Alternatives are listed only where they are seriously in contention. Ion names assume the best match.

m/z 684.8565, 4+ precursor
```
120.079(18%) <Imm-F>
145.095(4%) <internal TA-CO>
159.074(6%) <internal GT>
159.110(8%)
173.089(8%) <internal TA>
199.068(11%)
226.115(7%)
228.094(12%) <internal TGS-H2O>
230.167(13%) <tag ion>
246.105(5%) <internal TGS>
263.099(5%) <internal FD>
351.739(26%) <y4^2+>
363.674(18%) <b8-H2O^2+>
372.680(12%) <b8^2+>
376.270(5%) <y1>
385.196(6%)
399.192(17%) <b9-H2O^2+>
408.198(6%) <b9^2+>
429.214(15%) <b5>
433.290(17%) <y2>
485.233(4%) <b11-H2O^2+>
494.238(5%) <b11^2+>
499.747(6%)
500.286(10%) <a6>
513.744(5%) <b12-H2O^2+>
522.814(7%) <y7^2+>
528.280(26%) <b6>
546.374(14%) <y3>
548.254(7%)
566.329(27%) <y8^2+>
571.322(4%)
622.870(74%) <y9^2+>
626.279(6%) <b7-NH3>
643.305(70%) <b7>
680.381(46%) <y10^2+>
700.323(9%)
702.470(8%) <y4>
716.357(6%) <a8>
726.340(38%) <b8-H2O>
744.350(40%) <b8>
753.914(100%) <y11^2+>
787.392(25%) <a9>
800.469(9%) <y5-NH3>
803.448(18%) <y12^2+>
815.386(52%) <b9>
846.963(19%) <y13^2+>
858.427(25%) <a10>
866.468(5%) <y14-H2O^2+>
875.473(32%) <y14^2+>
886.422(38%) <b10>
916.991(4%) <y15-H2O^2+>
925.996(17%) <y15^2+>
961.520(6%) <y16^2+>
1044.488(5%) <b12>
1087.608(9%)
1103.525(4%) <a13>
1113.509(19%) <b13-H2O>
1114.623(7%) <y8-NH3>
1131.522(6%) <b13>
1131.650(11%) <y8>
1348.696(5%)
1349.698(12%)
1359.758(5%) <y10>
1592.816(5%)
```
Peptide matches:
#1 RGTGGVDTAATGSVFDISNLDRLGK[+229.1629] (prob. 99%)
Monoisotopic mass: 2735.4405 Da
Error: -15.9 ppm
Explained intensity: 92%
Bonds covered: 18 of 24
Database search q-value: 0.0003
Source protein: Creatine kinase U-type, mitochondrial (Ckmt1, P30275)
Location: 354-378
Taxon: Mus musculus
Residues whose order the peaks leave open: R1-G5, N19-D21

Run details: The sample material stems from Mus musculus. Sample conditions: run type: fraction series; material: striatum; mixed conditions: vehicle + L-dopa and sitagliptin + L-dopa; fraction: fraction 03. Digest: trypsin. Precursors were fragmented using HCD; instrument: Orbitrap Exploris 240.